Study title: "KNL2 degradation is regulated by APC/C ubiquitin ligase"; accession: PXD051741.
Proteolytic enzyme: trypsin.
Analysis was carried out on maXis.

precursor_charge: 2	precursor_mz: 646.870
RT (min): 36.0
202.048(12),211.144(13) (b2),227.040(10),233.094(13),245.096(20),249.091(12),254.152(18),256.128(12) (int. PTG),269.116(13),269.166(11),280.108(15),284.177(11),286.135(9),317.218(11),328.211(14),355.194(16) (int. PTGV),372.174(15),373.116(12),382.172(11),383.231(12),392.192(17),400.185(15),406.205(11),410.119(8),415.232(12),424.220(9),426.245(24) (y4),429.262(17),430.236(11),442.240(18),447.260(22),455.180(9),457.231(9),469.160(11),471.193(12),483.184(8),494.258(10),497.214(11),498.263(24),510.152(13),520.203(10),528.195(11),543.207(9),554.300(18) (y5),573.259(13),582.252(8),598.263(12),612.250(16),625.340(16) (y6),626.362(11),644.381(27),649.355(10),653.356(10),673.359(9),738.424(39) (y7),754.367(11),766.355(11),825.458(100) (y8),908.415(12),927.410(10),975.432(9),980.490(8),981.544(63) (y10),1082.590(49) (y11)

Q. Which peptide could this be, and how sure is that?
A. IPTGVSIAQPGPR
Confidence in the match: 0.99

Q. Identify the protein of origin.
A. (thale cress) hypothetical protein (AXX17_At2g42290, A0A178W0N5), residues 222 to 234; it is shared, with other genes numbering 1.

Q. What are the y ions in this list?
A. y4, y5, y6, y7, y8, y10 and y11.

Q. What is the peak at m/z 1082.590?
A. The signal at m/z 1082.590 corresponds to y11, namely the last 11 residues (TGVSIAQPGPR), charge 1+.